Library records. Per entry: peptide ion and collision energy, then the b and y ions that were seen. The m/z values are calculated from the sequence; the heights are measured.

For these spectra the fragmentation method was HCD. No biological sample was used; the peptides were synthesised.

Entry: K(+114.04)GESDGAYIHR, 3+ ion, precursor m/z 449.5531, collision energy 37
156.593  800 (y2++)
175.119  5898 (y1)
213.135  600 (y3++)
294.666  1500 (y4++)
300.167  600 (b2)
312.178  8999 (y2)
316.138  200 (b5++)
330.185  500 (y5++)
358.696  400 (y6++)
416.209  200 (y7++)
425.262  10000 (y3)
429.209  1000 (b3)
459.725  200 (y8++)
516.241  300 (b4)
588.325  7798 (y4)
631.268  1801 (b5)
659.362  1500 (y5)
688.290  1400 (b6)
716.384  3201 (y6)
759.327  1200 (b7)
831.411  1100 (y7)
918.443  1600 (y8)
922.390  200 (b8)
1104.507  500 (y10)

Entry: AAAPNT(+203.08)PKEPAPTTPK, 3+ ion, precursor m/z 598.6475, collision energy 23
143.081  3899 (b2)
214.119  2200 (b3)
244.166  400 (y2)
272.160  100 (y5++)
356.205  200 (y7++)
533.301  200 (y10++)
543.314  300 (y5)
711.404  400 (y7)
742.386  300 (y12++)
790.912  10000 (y13++)
826.430  5298 (y14++)
861.949  700 (y15++)
1065.594  200 (y10)

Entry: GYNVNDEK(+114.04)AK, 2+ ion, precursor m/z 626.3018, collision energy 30
147.113  700 (y1)
218.150  1000 (y2)
221.092  2200 (b2)
335.135  4199 (b3)
434.203  700 (b4)
459.238  400 (y7++)
460.288  800 (y3)
516.259  1100 (y8++)
589.330  1200 (y4)
597.791  300 (y9++)
704.357  2500 (y5)
818.400  10000 (y6)
917.469  3701 (y7)
1031.512  2900 (y8)
1105.491  200 (b9)

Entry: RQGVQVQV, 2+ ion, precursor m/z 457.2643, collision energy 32
118.086  900 (y1)
221.132  300 (b4++)
246.145  700 (y2)
285.167  1801 (b2)
334.696  300 (b6++)
342.188  600 (b3)
441.257  4500 (b4)
569.315  10000 (b5)
668.384  3899 (b6)
796.442  1200 (b7)

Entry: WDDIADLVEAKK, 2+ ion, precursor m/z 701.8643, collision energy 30
147.113  1000 (y1)
275.208  1000 (y2)
302.114  2500 (b2)
346.245  1500 (y3)
417.140  5200 (b3)
437.256  100 (y8++)
475.287  1700 (y4)
493.798  100 (y9++)
530.225  800 (b4)
551.311  1100 (y10++)
574.356  1600 (y5)
601.262  500 (b5)
608.825  700 (y11++)
687.440  2300 (y6)
716.289  500 (b6)
802.467  3701 (y7)
829.373  200 (b7)
873.504  10000 (y8)
986.588  2300 (y9)
1057.484  100 (b9)
1101.615  5000 (y10)
1216.642  3501 (y11)

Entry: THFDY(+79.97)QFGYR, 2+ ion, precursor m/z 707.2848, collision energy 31
175.119  900 (y1)
239.114  7798 (b2)
338.182  300 (y2)
386.182  1400 (b3)
395.204  900 (y3)
501.209  400 (b4)
542.272  600 (y4)
588.232  200 (y8++)
656.761  4500 (y9++)
670.331  500 (y5)
744.239  200 (b5)
872.297  300 (b6)
913.360  2000 (y6)
1019.366  100 (b7)
1028.387  3501 (y7)
1076.387  200 (b8)
1175.456  10000 (y8)

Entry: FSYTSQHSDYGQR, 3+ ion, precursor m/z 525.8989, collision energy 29
175.119  700 (y1)
235.108  2900 (b2)
360.199  600 (y3)
431.694  2000 (y7++)
495.723  600 (y8++)
523.262  2700 (y4)
539.239  3101 (y9++)
589.763  6499 (y10++)
638.289  800 (y5)
671.295  10000 (y11++)
714.811  9102 (y12++)
725.321  3301 (y6)
862.380  3201 (y7)
1077.471  800 (y9)

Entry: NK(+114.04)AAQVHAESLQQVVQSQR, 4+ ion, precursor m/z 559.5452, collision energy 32
175.119  600 (y1)
259.638  100 (y4++)
303.178  300 (y2)
309.172  400 (y5++)
312.167  200 (b8+++)
357.188  1400 (b2)
384.191  200 (b10+++)
390.210  2300 (y3)
428.225  600 (b3)
432.228  200 (b7++)
464.572  100 (b12+++)
467.746  200 (b8++)
499.262  200 (b4)
507.259  400 (b13+++)
518.268  6401 (y4)
532.268  900 (b9++)
540.281  200 (b14+++)
575.784  3101 (b10++)
617.337  10000 (y5)
627.321  200 (b5)
632.326  3201 (b11++)
696.355  2900 (b12++)
716.405  2800 (y6)
726.389  500 (b6)
760.384  1500 (b13++)
809.918  200 (b14++)
844.464  1400 (y7)
863.448  200 (b7)
934.485  100 (b8)
1063.528  200 (b9)
1150.560  300 (b10)
1263.644  300 (b11)
1391.703  200 (b12)

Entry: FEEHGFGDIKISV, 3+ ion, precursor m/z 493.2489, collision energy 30
118.086  4399 (y1)
205.118  10000 (y2)
272.114  2500 (b4++)
277.118  4199 (b2)
300.624  1100 (b5++)
318.202  1899 (y3)
406.161  400 (b3)
446.297  5298 (y4)
460.183  1400 (b8++)
536.793  3101 (y10++)
543.220  900 (b4)
559.381  4299 (y5)
580.772  700 (b10++)
600.241  2900 (b5)
601.314  3000 (y11++)
637.314  1500 (b11++)
665.836  7998 (y12++)
674.408  2800 (y6)
680.830  1200 (b12++)
731.430  5098 (y7)
747.310  1400 (b6)
878.498  700 (y8)
919.358  4800 (b8)
935.520  1899 (y9)
1032.442  3401 (b9)

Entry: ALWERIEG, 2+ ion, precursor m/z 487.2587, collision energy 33
185.128  1000 (b2)
395.198  300 (y6++)
474.267  1000 (y4)
603.310  3799 (y5)
656.352  500 (b5)
769.436  100 (b6)
789.389  10000 (y6)
902.473  400 (y7)

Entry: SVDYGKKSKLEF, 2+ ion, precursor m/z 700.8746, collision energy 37
166.086  4099 (y1)
187.108  8599 (b2)
295.129  500 (y2)
302.135  10000 (b3)
468.779  600 (y8++)
497.272  300 (b9++)
536.308  1000 (y4)
550.311  2100 (y9++)
553.814  700 (b10++)
607.824  1500 (y10++)
618.335  1899 (b11++)
623.340  1400 (y5)
657.359  600 (y11++)
751.435  2100 (y6)
865.441  800 (b8)
879.530  1100 (y7)
936.551  1600 (y8)
993.536  400 (b9)
1099.615  800 (y9)
1106.620  500 (b10)
1214.642  1400 (y10)

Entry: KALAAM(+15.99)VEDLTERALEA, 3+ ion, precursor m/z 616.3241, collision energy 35
200.139  893 (b2)
219.098  2142 (y2)
301.670  7856 (b6++)
313.223  2322 (b3)
332.182  536 (y3)
351.204  714 (b7++)
384.261  2678 (b4)
395.209  357 (y7++)
415.726  536 (b8++)
455.298  8931 (b5)
473.239  1071 (b9++)
559.320  2142 (y5)
580.305  536 (b11++)
602.333  8931 (b6)
623.320  357 (y11++)
688.362  4822 (y6)
701.401  5356 (b7)
722.877  3035 (b13++)
758.395  6606 (b14++)
789.410  10000 (y7)
814.937  4285 (b15++)
830.444  1071 (b8)
879.459  2322 (b16++)
902.494  2142 (y8)
945.471  5000 (b9)
1017.521  4822 (y9)
1058.555  714 (b10)
1146.564  1071 (y10)
1245.632  536 (y11)